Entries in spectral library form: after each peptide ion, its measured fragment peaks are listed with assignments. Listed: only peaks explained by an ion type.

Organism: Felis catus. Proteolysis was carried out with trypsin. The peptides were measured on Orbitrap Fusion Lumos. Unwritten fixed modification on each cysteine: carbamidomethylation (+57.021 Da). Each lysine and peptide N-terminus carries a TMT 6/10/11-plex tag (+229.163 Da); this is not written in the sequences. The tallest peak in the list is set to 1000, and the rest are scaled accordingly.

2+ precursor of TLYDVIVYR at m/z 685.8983
```text
136.075/179 <immonium Y>
158.092/54 <y1-NH3>
175.118/177 <y1>
230.169/1000 <intact tag>
321.155/85 <y2-NH3>
331.218/104 <b1>
444.300/86 <b2>
649.400/320 <y5>
722.391/421 <b4>
821.459/301 <b5>
927.492/129 <y7>
934.543/177 <b6>
1033.610/122 <b7>
1040.574/80 <y8>
```
Probability correct: 99%

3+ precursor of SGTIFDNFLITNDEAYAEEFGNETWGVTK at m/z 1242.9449
```text
120.081/358 <immonium F>
230.171/246 <intact tag>
376.276/391 <y1>
475.273/161 <b3>
477.324/943 <y2>
576.391/286 <y3>
588.354/410 <b4>
633.414/917 <y4>
735.427/266 <b5>
819.493/549 <y5>
850.450/645 <b6>
920.540/341 <y6>
964.497/498 <b7>
1083.570/204 <a8>
1111.561/922 <b8>
1220.642/371 <y9>
1224.645/1000 <b9>
1337.728/461 <b10>
1367.722/245 <y10>
```
Probability correct: 99%